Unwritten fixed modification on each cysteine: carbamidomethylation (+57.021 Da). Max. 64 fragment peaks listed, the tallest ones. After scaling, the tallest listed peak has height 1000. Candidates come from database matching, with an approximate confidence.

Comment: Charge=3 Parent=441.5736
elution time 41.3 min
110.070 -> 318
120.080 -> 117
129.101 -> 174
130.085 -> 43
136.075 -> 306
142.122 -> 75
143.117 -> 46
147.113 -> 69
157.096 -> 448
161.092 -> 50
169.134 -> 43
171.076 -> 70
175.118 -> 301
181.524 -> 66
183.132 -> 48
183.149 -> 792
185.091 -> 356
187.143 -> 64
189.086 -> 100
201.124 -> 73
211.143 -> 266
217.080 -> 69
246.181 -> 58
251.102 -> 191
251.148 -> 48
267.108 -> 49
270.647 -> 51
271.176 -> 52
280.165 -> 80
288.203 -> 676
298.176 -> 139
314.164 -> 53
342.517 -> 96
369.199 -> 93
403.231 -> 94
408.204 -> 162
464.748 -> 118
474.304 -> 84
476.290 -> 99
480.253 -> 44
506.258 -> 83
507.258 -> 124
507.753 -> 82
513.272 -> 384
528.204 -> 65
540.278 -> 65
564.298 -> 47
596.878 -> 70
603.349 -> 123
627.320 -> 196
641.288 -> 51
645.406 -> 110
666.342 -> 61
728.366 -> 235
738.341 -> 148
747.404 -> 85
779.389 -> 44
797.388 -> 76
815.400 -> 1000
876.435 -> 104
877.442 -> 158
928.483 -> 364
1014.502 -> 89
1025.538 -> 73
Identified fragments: 175.118 y1; 288.203 y2; 403.231 y3; 270.647 y4++; 627.320 y5; 314.164 y5++; 728.366 y6; 815.400 y7; 408.204 y7++; 928.483 y8; 464.748 y8++; 1025.538 y9; 513.272 y9++; 342.517 y9+++; 185.091 b2; 298.176 b3; 271.176 y2-NH3; 797.388 y7-H2O; 280.165 b3-H2O; 157.096 a2; 161.092 internal ST-CO; 171.076 internal ST-H2O; 183.149 internal PL-CO; 189.086 internal ST; 201.124 internal LS; 211.143 internal PL; 110.070 immonium H
ID: SPLPLSTSHDLR
Conf.: very high, 99%
Modified residues: none | Chemical formula: C57H95N17O19 | Theoretical neutral mass: 1321.6990 Da | Backbone bonds with an ion: 10 of 11 | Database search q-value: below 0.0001 | Protein match: AP2 domain transcription factor AP2XI-4 (AP2XI4, A0A125YUE1) | Organism: Toxoplasma gondii | Precursor neutral mass: 1321.699 Da

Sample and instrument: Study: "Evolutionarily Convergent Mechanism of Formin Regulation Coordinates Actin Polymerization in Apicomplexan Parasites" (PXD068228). The biological source of the sample is Toxoplasma gondii ME49. Sample details: strain: ME49; extract: in-gel tryptic digest. Digestion enzyme: trypsin. Spectra were acquired on Orbitrap Eclipse.